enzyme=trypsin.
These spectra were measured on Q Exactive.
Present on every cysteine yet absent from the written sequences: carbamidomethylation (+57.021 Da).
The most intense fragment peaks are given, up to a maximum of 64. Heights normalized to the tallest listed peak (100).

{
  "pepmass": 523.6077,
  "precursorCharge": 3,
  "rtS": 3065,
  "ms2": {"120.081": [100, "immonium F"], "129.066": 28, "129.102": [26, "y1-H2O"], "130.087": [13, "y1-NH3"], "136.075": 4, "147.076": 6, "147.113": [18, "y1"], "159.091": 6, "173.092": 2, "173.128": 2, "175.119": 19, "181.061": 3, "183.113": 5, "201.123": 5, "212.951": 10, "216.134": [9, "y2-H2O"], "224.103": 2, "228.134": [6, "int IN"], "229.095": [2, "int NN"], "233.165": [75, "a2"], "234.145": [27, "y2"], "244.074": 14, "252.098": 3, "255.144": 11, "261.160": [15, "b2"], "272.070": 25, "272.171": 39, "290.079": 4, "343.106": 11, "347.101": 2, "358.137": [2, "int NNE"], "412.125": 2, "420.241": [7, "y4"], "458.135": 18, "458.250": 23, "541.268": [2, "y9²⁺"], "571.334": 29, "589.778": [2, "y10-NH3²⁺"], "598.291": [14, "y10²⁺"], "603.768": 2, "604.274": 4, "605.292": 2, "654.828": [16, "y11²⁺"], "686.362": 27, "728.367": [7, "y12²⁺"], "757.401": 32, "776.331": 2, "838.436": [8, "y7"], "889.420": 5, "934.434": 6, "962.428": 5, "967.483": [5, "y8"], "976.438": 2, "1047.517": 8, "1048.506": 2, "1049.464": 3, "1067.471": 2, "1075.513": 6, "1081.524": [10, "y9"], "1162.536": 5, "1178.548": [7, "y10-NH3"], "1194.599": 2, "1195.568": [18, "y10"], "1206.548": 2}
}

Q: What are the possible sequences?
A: LFINNEFRDSVSK
Confidence in the match: very strong, 99%

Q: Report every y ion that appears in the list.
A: y1, y2, y4, y7, y8, y9, y10, y11 and y12.

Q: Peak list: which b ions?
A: b2.